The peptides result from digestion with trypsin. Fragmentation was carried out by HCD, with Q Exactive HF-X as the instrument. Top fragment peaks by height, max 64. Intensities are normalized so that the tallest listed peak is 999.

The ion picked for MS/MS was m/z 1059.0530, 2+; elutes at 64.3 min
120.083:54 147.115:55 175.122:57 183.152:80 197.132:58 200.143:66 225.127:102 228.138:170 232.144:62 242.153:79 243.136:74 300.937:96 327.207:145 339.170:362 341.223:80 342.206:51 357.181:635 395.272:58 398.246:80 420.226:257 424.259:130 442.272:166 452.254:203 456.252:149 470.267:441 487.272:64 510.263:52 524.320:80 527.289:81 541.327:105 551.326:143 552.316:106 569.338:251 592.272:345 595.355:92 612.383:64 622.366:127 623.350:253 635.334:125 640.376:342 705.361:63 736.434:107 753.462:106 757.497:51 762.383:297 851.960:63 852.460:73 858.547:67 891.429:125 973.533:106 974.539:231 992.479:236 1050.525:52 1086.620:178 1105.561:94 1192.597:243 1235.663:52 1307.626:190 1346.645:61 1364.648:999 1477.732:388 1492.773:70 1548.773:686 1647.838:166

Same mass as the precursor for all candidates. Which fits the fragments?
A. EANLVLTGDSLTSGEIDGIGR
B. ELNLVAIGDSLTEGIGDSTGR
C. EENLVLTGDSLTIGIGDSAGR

B fits best. The matched b and y ions number 5 for A, 21 for B and 2 for C.

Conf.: secure, 99%
Peaks accounted for:
175.122: y1
232.144: y2
420.226: y4
592.272: y6
705.361: y7
762.383: y8
891.429: y9
992.479: y10
1105.561: y11
1192.597: y12
1307.626: y13
1364.648: y14
1477.732: y15
1548.773: y16
1647.838: y17
243.136: b2
357.181: b3
470.267: b4
569.338: b5
640.376: b6
753.462: b7
1346.645: y14-H2O
225.127: b2-H2O
339.170: b3-H2O
452.254: b4-H2O
551.326: b5-H2O
552.316: b5-NH3
622.366: b6-H2O
623.350: b6-NH3
736.434: b7-NH3
442.272: a4
612.383: a6
200.143: int. LN-CO
228.138: int. LN
242.153: int. AIG
327.207: int. NLV
341.223: int. LNL
398.246: int. NLVA